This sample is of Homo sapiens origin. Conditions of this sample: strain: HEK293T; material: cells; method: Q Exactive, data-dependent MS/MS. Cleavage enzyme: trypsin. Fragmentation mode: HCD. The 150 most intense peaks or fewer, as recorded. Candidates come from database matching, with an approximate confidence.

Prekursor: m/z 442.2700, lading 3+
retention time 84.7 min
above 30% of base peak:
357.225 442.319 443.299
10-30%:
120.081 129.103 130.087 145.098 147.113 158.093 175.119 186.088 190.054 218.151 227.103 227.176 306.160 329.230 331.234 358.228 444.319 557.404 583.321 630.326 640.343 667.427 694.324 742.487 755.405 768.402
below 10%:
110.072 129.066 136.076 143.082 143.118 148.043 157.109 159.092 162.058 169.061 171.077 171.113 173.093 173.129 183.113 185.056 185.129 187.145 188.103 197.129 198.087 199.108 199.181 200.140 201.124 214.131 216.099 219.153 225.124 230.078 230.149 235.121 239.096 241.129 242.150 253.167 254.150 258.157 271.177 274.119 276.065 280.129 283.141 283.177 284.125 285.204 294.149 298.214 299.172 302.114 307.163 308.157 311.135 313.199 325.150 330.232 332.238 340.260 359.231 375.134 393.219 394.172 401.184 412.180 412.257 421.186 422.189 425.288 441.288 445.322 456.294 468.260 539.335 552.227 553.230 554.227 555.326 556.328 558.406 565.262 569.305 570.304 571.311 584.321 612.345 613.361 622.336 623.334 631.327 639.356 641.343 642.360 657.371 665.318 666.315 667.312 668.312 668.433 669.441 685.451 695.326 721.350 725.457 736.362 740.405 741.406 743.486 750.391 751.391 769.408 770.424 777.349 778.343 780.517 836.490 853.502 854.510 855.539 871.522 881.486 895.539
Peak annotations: 129.103 y1-H2O, 130.087 y1-NH3, 147.113 y1, 158.093 int GQ-CO, 185.129 int LA, 186.088 int GQ, 197.129 int VP, 199.108 int PE-CO, 199.181 int II-CO, 200.140 y2-H2O, 201.124 y2-NH3, 218.151 y2, 219.153 y2 M+1, 227.103 int PE, 227.176 int II, 241.129 b2-NH3, 242.150 int QI, 258.157 b2, 284.125 int PEG, 298.214 int ILA, 299.172 int GQI, 329.230 a3, 330.232 a3 M+1, 331.234 y3, 332.238 y3 M+1, 340.260 int IIL, 357.225 b3, 358.228 b3 M+1, 359.231 b3 M+2, 412.180 int PEGQ, 412.257 int GQII, 444.319 y4, 445.322 y4 M+1, 555.326 a5, 556.328 a5 M+1, 557.404 y5, 558.406 y5 M+1, 583.321 b5, 584.321 b5 M+1, 612.345 a6, 622.336 b6-H2O, 640.343 b6, 641.343 b6 M+1, 725.457 y7-NH3, 740.405 a7, 741.406 a7 M+1, 742.487 y7, 743.486 y7 M+1, 750.391 b7-H2O, 751.391 b7-H2O M+1, 768.402 b7, 769.408 b7 M+1, 871.522 y8, 881.486 b8
Candidate sequences:
  RTVPEGQIILAK: 99%
Error: +0.6 ppm
Intensity explained: 50%
Bonds covered: 10 of 11
Species: Homo sapiens
Precursor neutral mass: 1323.788 Da
Order not fixed by the main ion series: R1-T2